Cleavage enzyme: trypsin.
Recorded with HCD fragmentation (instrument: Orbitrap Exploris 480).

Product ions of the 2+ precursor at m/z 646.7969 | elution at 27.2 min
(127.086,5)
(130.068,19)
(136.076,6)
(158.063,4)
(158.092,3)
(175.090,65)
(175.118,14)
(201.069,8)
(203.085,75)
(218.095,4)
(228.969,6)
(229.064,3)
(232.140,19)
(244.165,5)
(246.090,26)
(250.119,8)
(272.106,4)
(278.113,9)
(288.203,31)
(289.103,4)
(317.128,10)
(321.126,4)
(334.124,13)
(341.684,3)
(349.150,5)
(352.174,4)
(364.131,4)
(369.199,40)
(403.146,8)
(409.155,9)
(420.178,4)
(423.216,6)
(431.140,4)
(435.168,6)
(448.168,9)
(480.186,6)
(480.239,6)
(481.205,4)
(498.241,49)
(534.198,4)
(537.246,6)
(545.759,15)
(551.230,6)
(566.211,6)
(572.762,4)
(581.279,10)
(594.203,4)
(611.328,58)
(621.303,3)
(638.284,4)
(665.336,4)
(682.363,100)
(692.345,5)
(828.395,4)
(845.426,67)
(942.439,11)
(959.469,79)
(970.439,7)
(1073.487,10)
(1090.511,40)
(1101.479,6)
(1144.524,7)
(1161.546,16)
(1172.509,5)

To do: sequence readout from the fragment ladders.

Converting the precursor at m/z 646.7969 (2+) to neutral mass gives 1291.579 Da.

y series from the C-terminal end, starting value H2O + H+ (19.018):
y1 175.118: +156.100 = R
y2 232.140: +57.022 = G
y3 369.199: +137.059 = H
y4 498.241: +129.042 = E
y5 611.328: +113.087 = L/I
y6 682.363: +71.035 = A
y7 845.426: +163.063 = Y
y8 959.469: +114.043 = N
y9 1090.511: +131.042 = M
y10 1161.546: +71.035 = A
Subtracting the last y ion from MH+: 131.04 = M

Stepping through the b ions from the N-terminus, beginning from a proton (1.007):
b2 203.085: +202.078 = maybe A + M, or D + S, or T + T; order not shown
b3 334.124: +131.039 = M
b4 448.168: +114.044 = N

The matched peptide is MAMNYAIEHGR, calculated mass 1291.580 Da. The steps do not tell L from I, so the letters chosen there are not shown by the ladders.

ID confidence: 99%
Ion assignments:
136.076,Imm-Y
158.092,y1-17
175.090,a2
175.118,y1
203.085,b2
218.095,internal-MN-28
232.140,y2
246.090,internal-MN
250.119,internal-NY-28
278.113,internal-NY
317.128,internal-AMN
334.124,b3
341.684,y6^2
349.150,internal-NYA
352.174,y3-17
369.199,y3
409.155,internal-MNY
423.216,y7^2
431.140,b4-17
448.168,b4
480.239,y8^2
498.241,y4
537.246,y9-17^2
545.759,y9^2
551.230,b10-17^2
572.762,y10-17^2
581.279,y10^2
594.203,b5-17
611.328,y5
638.284,precursor-17^2
665.336,y6-17
682.363,y6
828.395,y7-17
845.426,y7
942.439,y8-17
959.469,y8
1073.487,y9-17
1090.511,y9
1144.524,y10-17
1161.546,y10